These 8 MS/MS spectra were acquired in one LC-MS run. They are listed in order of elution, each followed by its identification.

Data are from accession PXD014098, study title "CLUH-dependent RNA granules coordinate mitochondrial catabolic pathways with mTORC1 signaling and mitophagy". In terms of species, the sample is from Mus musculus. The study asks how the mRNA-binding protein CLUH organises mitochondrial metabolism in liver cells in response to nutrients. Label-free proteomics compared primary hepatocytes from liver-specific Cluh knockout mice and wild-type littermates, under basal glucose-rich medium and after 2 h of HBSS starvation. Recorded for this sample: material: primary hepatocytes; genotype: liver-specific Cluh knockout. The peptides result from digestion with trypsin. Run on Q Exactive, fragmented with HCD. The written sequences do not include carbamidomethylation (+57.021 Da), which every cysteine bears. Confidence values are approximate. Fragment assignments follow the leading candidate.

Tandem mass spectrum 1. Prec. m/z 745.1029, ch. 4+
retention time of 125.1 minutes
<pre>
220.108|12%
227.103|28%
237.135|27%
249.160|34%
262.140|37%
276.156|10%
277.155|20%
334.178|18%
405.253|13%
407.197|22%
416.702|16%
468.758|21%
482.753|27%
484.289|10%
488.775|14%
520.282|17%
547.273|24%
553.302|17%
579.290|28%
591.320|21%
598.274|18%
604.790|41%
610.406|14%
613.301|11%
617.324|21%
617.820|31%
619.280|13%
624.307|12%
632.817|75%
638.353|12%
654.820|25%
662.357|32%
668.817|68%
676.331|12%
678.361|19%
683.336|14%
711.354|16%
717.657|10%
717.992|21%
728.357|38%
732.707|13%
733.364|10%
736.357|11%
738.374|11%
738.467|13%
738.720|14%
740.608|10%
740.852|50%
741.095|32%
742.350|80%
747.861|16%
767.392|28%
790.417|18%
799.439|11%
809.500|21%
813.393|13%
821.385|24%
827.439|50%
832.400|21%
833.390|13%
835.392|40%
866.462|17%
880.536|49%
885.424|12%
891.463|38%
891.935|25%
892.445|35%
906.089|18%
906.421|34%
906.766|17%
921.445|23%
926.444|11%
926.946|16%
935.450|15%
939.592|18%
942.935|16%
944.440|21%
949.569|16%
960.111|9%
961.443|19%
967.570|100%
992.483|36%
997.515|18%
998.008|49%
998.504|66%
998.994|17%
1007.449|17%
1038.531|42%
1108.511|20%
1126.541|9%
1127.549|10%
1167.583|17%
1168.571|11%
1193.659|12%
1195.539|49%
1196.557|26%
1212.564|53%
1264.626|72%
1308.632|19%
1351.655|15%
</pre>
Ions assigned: 262.140 -> y2; 619.280 -> y5; 832.400 -> y7; 416.702 -> y7++; 961.443 -> y8; 1108.511 -> y9; 1195.539 -> y10; 598.274 -> y10++; 1308.632 -> y11; 654.820 -> y11++; 747.861 -> y12++; 821.385 -> y13++; 885.424 -> y14++; 942.935 -> y15++; 1007.449 -> y16++; 717.657 -> y17+++; 960.111 -> y23+++; 728.357 -> b6; 827.439 -> b7; 482.753 -> b8++; 547.273 -> b9++; 604.790 -> b10++; 668.817 -> b11++; 742.350 -> b12++; 835.392 -> b13++; 891.935 -> b14++; 935.450 -> b15++; 906.089 -> b22+++; 944.440 -> b23+++; 711.354 -> b6-NH3; 926.444 -> b15-H2O++; 926.946 -> b15-NH3++; 799.439 -> a7; 740.608 -> prec-H2O++++; 740.852 -> prec-NH3++++; 717.992 -> y17+++ isotope; 892.445 -> b14++ isotope; 906.421 -> b22+++ isotope
Best match: VSQREQVHEDQFWLSFEGRPMEDK
Confidence: 99%
Modifications: none | Calculated monoisotopic mass: 2976.3825 Da | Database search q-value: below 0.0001 | Order not fixed by the main ion series: S2-Q6, G18-R19, P20-E22

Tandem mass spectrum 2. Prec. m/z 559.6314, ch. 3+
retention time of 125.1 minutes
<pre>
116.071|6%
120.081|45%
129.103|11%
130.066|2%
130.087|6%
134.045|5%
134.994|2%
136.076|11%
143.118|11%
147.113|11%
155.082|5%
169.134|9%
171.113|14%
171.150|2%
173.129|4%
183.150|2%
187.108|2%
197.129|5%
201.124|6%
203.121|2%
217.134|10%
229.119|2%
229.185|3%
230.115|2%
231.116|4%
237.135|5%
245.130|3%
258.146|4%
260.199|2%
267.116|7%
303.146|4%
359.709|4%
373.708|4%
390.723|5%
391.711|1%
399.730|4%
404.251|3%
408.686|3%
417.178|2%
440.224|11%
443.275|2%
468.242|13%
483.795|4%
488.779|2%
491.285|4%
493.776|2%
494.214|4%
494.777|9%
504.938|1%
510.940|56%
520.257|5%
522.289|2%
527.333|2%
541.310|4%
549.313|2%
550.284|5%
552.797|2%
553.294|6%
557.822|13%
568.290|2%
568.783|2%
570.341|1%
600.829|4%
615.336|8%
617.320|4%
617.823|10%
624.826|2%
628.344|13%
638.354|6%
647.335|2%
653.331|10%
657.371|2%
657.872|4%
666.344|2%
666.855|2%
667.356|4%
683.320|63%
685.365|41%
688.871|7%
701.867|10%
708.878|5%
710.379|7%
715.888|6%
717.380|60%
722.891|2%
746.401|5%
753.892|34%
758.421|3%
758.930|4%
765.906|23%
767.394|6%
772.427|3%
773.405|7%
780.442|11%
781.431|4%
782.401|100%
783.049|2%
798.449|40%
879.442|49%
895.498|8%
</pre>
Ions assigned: 134.045 -> y1; 520.257 -> y4; 683.320 -> y5; 879.442 -> y7; 440.224 -> y7++; 710.379 -> y12++; 753.892 -> y13++; 171.113 -> b2; 258.146 -> b3; 527.333 -> b5; 798.449 -> b8; 399.730 -> b8++; 895.498 -> b9; 657.371 -> b12++; 722.891 -> b13++; 772.427 -> b14++; 701.867 -> y12-NH3++; 773.405 -> y14-H2O++; 780.442 -> b8-H2O; 390.723 -> b8-H2O++; 488.779 -> b10-H2O++; 143.118 -> a2; 169.134 -> PV-CO internal; 173.129 -> SL-CO internal; 197.129 -> PV internal; 201.124 -> SL internal; 203.121 -> MV-CO internal; 231.116 -> MV internal; 550.284 -> VYRM internal; 647.335 -> PVYRM internal; 746.401 -> PVYRMV internal; 136.076 -> Y immonium
Best match: LGSLRVGDPVYRMVD
Confidence: 99%
Modifications: none | Calculated monoisotopic mass: 1675.8716 Da | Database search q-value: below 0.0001 | Order not fixed by the main ion series: L1-G2, L4-R5, V6-D8
Likely co-fragmented peptide: VHGLRNVQAEEMVEFSSGLK, 4+, precursor 558.29. Ions: 147.113 -> y1; 237.135 -> b2; 260.199 -> y2; 404.251 -> y4; 491.285 -> y5; 638.354 -> y6; 767.394 -> y7

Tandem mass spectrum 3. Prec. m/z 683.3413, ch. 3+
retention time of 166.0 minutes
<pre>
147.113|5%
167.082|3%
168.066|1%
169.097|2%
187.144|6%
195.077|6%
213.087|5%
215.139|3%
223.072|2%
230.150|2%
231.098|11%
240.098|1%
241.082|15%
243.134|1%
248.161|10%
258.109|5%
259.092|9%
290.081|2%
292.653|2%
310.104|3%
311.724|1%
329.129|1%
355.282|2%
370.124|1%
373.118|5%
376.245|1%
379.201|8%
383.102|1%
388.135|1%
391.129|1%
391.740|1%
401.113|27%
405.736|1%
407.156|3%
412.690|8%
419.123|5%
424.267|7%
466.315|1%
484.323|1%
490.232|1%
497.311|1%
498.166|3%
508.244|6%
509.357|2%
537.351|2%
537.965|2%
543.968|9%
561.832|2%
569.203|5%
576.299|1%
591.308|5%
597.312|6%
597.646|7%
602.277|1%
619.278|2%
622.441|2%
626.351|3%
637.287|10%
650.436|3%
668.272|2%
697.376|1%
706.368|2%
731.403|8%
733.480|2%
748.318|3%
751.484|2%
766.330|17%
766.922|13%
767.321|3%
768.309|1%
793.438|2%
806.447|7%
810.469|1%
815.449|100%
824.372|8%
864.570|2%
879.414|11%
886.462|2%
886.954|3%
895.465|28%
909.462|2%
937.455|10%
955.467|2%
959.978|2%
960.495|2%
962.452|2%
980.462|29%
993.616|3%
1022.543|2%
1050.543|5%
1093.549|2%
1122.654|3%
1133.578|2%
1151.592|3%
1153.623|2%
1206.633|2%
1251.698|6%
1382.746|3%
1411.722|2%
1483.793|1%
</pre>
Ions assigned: 147.113 -> y1; 248.161 -> y2; 379.201 -> y3; 508.244 -> y4; 637.287 -> y5; 766.330 -> y6; 879.414 -> y7; 980.462 -> y8; 1093.549 -> y9; 1206.633 -> y10; 731.403 -> y12++; 766.922 -> y13++; 815.449 -> y14++; 543.968 -> y14+++; 895.465 -> y15++; 597.312 -> y15+++; 959.978 -> y16++; 259.092 -> b2; 419.123 -> b3; 955.467 -> b8; 1411.722 -> b12; 706.368 -> b12++; 230.150 -> y2-H2O; 490.232 -> y4-H2O; 619.278 -> y5-H2O; 748.318 -> y6-H2O; 962.452 -> y8-H2O; 806.447 -> y14-H2O++; 886.462 -> y15-H2O++; 886.954 -> y15-NH3++; 241.082 -> b2-H2O; 401.113 -> b3-H2O; 498.166 -> b4-H2O; 569.203 -> b5-H2O; 668.272 -> b6-H2O; 824.372 -> b7-H2O; 412.690 -> b7-H2O++; 937.455 -> b8-H2O; 1050.543 -> b9-H2O; 1151.592 -> b10-H2O; 576.299 -> b10-H2O++; 231.098 -> a2; 391.129 -> a3; 169.097 -> PA internal; 187.144 -> IT-CO internal; 215.139 -> IT internal; 243.134 -> LE internal; 290.081 -> EC internal; 329.129 -> CPA internal; 370.124 -> EEE-H2O internal; 388.135 -> EEE internal; 424.267 -> PAVR internal; 484.323 -> RLIT internal; 537.351 -> PAVRL internal; 650.436 -> PAVRLI internal; 597.646 -> y15+++ isotope
Best match: EECPAVRLITLEEEMTK
Confidence: 99%
Modifications: only the fixed ones | Calculated monoisotopic mass: 2046.9966 Da | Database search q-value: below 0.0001 | Order not fixed by the main ion series: V6-R7

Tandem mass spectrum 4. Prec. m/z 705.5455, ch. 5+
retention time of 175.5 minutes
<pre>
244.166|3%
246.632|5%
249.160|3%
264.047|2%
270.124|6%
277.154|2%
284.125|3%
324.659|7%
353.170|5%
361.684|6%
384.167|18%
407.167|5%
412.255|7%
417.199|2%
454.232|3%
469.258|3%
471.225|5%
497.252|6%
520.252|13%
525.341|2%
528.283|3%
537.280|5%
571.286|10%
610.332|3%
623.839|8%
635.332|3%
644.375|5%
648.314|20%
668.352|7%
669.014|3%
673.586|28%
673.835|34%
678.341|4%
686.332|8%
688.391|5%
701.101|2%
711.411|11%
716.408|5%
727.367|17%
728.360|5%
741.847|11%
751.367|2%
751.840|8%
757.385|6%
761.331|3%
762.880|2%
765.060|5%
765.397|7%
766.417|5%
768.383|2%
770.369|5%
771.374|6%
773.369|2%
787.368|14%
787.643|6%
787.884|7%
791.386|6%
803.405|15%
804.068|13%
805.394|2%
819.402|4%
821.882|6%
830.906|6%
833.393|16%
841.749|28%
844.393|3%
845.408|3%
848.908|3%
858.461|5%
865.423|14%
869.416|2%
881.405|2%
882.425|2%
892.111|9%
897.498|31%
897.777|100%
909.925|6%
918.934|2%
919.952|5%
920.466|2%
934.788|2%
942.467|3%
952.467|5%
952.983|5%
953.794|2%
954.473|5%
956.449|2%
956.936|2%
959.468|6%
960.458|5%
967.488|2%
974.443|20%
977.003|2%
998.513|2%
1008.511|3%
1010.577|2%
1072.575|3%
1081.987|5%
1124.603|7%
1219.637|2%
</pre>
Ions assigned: 623.839 -> y10++; 766.417 -> y12++; 635.332 -> y16+++; 678.341 -> y17+++; 727.367 -> y18+++; 765.060 -> y19+++; 803.405 -> y20+++; 841.749 -> y21+++; 865.423 -> y22+++; 897.777 -> y23+++; 959.468 -> y25+++; 407.167 -> b4; 520.252 -> b5; 648.314 -> b6; 324.659 -> b6++; 353.170 -> b7++; 833.393 -> b8; 417.199 -> b8++; 960.458 -> y8-NH3; 1008.511 -> y17-NH3++; 805.394 -> a8; 284.125 -> PAD internal; 454.232 -> PDLQ internal; 765.397 -> y19+++ isotope
Best match: GHPDLQGQPADDIFESIGDRELRQVFEGQNR
Confidence: 90%
Modifications: none | Calculated monoisotopic mass: 3522.6876 Da | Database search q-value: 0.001 | Order not fixed by the main ion series: G1-D4, S16-D19, R20-E21, L22-R31

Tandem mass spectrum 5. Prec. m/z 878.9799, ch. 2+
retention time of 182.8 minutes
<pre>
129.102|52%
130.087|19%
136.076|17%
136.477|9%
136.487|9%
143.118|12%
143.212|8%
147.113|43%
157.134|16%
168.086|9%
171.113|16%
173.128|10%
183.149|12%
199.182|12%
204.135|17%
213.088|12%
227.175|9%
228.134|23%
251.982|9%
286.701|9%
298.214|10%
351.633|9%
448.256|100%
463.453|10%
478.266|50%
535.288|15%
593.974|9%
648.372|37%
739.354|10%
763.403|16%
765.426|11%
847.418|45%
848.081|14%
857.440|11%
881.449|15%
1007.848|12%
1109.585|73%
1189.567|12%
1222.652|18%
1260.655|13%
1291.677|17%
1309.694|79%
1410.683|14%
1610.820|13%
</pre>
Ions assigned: 147.113 -> y1; 204.135 -> y2; 448.256 -> y4; 535.288 -> y5; 648.372 -> y6; 763.403 -> y7; 1109.585 -> b10; 1222.652 -> b11; 1309.694 -> b12; 129.102 -> y1-H2O; 130.087 -> y1-NH3; 1291.677 -> b12-H2O
Best match: [Gln->pyro-Glu]-QVMQRVGVIDLSPFGK
Confidence: 90%
Modifications: cyclisation to pyroglutamate on the N-terminus | Calculated monoisotopic mass: 1755.9342 Da | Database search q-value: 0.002 | Order not fixed by the main ion series: Q1-I9, P13-F14

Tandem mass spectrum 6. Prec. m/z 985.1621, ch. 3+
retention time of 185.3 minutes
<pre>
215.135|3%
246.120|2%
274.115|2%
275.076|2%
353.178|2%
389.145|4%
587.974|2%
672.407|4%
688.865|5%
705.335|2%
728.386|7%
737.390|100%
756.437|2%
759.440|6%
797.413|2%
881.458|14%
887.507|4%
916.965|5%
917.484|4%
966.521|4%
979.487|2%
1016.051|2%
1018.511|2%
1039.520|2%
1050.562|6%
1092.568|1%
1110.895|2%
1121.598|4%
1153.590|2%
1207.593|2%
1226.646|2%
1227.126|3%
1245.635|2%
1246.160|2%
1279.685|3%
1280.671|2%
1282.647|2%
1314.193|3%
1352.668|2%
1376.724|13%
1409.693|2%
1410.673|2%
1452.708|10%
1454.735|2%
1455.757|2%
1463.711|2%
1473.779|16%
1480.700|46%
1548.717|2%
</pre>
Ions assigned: 672.407 -> y6; 759.440 -> y7; 887.507 -> y8; 1050.562 -> y9; 1121.598 -> y10; 1279.685 -> y12; 1376.724 -> y13; 688.865 -> y13++; 1473.779 -> y14; 737.390 -> y14++; 274.115 -> b2; 389.145 -> b3; 705.335 -> b12++; 1480.700 -> b13; 1455.757 -> y14-H2O; 728.386 -> y14-H2O++; 1452.708 -> a13; 979.487 -> prec-NH3+++
Best match: SWDIFFRNTNAGAPPGTAYQSPLSLSR
Confidence: 90%
Modifications: none | Calculated monoisotopic mass: 2952.4519 Da | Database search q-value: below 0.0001 | Order not fixed by the main ion series: S1-W2, I4-G12, G16-T17, P22-R27

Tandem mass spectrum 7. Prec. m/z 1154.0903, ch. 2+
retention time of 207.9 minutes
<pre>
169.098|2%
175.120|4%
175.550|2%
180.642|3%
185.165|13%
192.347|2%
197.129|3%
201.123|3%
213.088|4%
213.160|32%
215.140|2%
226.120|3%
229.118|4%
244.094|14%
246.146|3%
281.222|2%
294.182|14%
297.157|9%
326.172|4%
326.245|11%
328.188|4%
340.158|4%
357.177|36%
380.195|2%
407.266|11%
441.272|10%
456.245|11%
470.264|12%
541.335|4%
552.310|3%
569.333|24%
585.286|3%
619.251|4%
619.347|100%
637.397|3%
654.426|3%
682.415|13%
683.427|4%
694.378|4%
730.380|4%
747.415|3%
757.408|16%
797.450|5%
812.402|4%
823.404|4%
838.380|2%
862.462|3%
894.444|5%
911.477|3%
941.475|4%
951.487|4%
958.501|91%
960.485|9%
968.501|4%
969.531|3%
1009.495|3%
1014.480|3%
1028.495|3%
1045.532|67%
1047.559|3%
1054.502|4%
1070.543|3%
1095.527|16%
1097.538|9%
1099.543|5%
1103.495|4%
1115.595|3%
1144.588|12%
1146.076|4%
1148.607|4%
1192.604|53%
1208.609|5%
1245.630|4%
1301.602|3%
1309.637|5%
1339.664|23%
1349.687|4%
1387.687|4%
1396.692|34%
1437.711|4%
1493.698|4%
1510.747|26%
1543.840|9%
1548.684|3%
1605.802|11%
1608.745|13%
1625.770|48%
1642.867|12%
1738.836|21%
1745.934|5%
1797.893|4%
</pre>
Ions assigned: 294.182 -> y2; 407.266 -> y3; 619.347 -> y5; 747.415 -> y6; 958.501 -> y8; 1045.532 -> y9; 1192.604 -> y10; 1339.664 -> y11; 1396.692 -> y12; 1510.747 -> y13; 1625.770 -> y14; 1738.836 -> y15; 1097.538 -> y19++; 213.160 -> b2; 326.245 -> b3; 441.272 -> b4; 569.333 -> b5; 682.415 -> b6; 797.450 -> b7; 911.477 -> b8; 968.501 -> b9; 1115.595 -> b10; 1349.687 -> b12; 730.380 -> y6-NH3; 941.475 -> y8-NH3; 1028.495 -> y9-NH3; 1493.698 -> y13-NH3; 1608.745 -> y14-NH3; 552.310 -> b5-NH3; 894.444 -> b8-NH3; 951.487 -> b9-NH3; 1245.630 -> b11-NH3; 185.165 -> a2; 541.335 -> a5; 201.123 -> ID-CO internal; 213.088 -> PD internal; 226.120 -> QP internal; 229.118 -> ID internal; 244.094 -> DQ internal; 326.172 -> PDL internal; 328.188 -> VID internal; 357.177 -> IDQ internal; 456.245 -> VIDQ internal; 470.264 -> IDQI internal
Best match: LVIDQIDNGFFSPNQPDLFK
Confidence: 99%
Modifications: none | Calculated monoisotopic mass: 2306.1583 Da | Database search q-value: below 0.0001 | Order not fixed by the main ion series: P13-N14, P16-D17, F19-K20

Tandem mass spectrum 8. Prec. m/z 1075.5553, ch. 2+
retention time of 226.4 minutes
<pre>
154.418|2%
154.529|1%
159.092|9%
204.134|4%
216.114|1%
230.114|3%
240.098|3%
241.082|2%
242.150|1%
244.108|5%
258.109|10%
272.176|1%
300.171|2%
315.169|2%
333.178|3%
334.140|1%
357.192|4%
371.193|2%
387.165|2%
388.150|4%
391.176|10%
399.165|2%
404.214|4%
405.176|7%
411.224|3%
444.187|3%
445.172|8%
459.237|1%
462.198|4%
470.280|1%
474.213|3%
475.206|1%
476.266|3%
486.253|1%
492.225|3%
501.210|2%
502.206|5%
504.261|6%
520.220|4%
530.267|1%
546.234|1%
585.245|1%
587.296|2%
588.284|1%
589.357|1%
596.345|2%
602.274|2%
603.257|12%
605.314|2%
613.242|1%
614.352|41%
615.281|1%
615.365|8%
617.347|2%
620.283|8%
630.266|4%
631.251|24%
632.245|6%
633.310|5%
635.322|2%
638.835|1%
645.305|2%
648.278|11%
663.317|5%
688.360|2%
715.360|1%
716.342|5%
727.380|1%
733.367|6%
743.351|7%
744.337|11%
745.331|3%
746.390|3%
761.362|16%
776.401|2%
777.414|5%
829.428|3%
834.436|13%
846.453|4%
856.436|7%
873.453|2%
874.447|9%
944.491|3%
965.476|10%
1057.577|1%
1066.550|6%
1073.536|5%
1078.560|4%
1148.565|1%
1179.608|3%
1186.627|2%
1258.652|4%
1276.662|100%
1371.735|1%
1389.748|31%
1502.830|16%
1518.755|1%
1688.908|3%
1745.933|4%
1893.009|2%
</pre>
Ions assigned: 204.134 -> y2; 333.178 -> y3; 404.214 -> y4; 614.352 -> y6; 777.414 -> y7; 834.436 -> y8; 965.476 -> y9; 1078.560 -> y10; 1179.608 -> y11; 1276.662 -> y12; 638.835 -> y12++; 1389.748 -> y13; 1502.830 -> y14; 1688.908 -> y15; 1745.933 -> y16; 1893.009 -> y17; 258.109 -> b2; 405.176 -> b3; 462.198 -> b4; 648.278 -> b5; 761.362 -> b6; 874.447 -> b7; 315.169 -> y3-H2O; 596.345 -> y6-H2O; 1258.652 -> y12-H2O; 1371.735 -> y13-H2O; 240.098 -> b2-H2O; 241.082 -> b2-NH3; 387.165 -> b3-H2O; 388.150 -> b3-NH3; 444.187 -> b4-H2O; 445.172 -> b4-NH3; 630.266 -> b5-H2O; 631.251 -> b5-NH3; 743.351 -> b6-H2O; 744.337 -> b6-NH3; 856.436 -> b7-H2O; 1518.755 -> b13-H2O; 230.114 -> a2; 620.283 -> a5; 733.367 -> a6; 846.453 -> a7; 1066.550 -> prec-H2O++; 216.114 -> GW-CO internal; 244.108 -> GW internal; 272.176 -> WI-CO internal; 300.171 -> WI internal; 334.140 -> EFG internal; 357.192 -> GWI internal; 371.193 -> LAEG internal; 391.176 -> FGW internal; 411.224 -> PLAE internal; 470.280 -> GWII internal; 504.261 -> FGWI internal; 520.220 -> EFGW internal; 663.317 -> PTLMGY internal; 159.092 -> W immonium
Best match: QEFGWIIPTLMGYPLAEGK
Confidence: 99%
Modifications: none | Calculated monoisotopic mass: 2149.0918 Da | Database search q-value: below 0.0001 | Order not fixed by the main ion series: Q1-E2, P14-L15, G18-K19